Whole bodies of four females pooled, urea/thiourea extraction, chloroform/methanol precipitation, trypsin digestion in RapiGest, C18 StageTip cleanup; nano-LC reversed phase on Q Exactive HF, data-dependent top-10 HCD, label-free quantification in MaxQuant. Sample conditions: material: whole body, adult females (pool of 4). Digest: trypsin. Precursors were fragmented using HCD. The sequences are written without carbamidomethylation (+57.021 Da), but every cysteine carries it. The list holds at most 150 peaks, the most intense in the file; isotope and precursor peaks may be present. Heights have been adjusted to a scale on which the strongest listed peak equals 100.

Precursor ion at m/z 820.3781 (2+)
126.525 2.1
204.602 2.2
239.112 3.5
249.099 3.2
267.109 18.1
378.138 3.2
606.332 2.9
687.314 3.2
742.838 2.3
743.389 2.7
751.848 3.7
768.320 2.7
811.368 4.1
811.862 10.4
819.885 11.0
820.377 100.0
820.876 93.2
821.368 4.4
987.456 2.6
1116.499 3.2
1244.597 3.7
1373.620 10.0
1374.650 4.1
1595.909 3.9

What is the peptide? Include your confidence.
HEEKEDEHGQVFR
Assignment confidence: 99%

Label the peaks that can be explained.
239.112 [a2] | 249.099 [b2-18] | 267.109 [b2] | 378.138 [b3-18] | 606.332 [y5] | 687.314 [y11^2] | 742.838 [y12-18^2] | 743.389 [y6] | 751.848 [y12^2] | 768.320 [b6] | 811.368 [prec-18^2] | 811.862 [prec-17^2] | 820.377 [prec^2] | 820.876 [prec^2 isotope] | 987.456 [y8] | 1116.499 [y9] | 1244.597 [y10] | 1373.620 [y11]